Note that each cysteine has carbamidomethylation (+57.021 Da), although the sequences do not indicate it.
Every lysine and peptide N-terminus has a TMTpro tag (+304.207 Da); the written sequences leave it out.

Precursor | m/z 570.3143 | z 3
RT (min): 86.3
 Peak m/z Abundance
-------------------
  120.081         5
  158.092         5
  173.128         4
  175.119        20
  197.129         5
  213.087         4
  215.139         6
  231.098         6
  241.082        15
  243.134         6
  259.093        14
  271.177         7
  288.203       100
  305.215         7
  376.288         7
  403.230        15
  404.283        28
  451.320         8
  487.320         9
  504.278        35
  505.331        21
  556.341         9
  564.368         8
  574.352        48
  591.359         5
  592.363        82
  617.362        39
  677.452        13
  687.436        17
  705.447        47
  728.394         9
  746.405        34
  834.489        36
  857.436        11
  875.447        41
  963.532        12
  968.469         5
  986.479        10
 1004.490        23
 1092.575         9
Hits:
- VTSLEEELTDLR, probability 0.99
Modifications: only the fixed ones
Chemical formula: C67[13C]7H126N16[15N]2O27
Monoisotopic mass: 1707.9215 Da
Share of listed intensity explained: 95%
Bonds covered: 11 of 11
From protein: peptidylprolyl isomerase (Fkbp15, A0A8I6A7U0)
Position in protein: 722-733
Species: Rattus norvegicus
Measured neutral mass: 1707.921 Da
Order taken from the database: none
Interpreted peaks: {"158.092": "y1-NH3+", "175.119": "y1+", "197.129": "LT-H2O internal", "215.139": "LT internal", "231.098": "EE-CO internal", "241.082": "EE-H2O internal", "243.134": "LE internal", "259.093": "EE internal", "271.177": "y2-NH3+", "288.203": "y2+", "305.215": "cleaved tag", "376.288": "a1+", "403.230": "y3+", "404.283": "b1+", "487.320": "b2-H2O+", "504.278": "y4+", "505.331": "b2+", "564.368": "a3+", "574.352": "b3-H2O+", "592.363": "b3+", "617.362": "y5+", "677.452": "a4+", "687.436": "b4-H2O+", "705.447": "b4+", "728.394": "y6-H2O+", "746.405": "y6+", "834.489": "b5+", "857.436": "y7-H2O+", "875.447": "y7+", "963.532": "b6+", "986.479": "y8-H2O+", "1004.490": "y8+", "1092.575": "b7+"}

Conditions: The analysed material came from Rattus norvegicus. Experimental condition: material: hippocampus; time: young adult (8 weeks old at start); tmt mix: ethanol gavage and water gavage rats; fraction: 13. Enzyme used for proteolysis: trypsin. Acquisition was done on Q Exactive HF.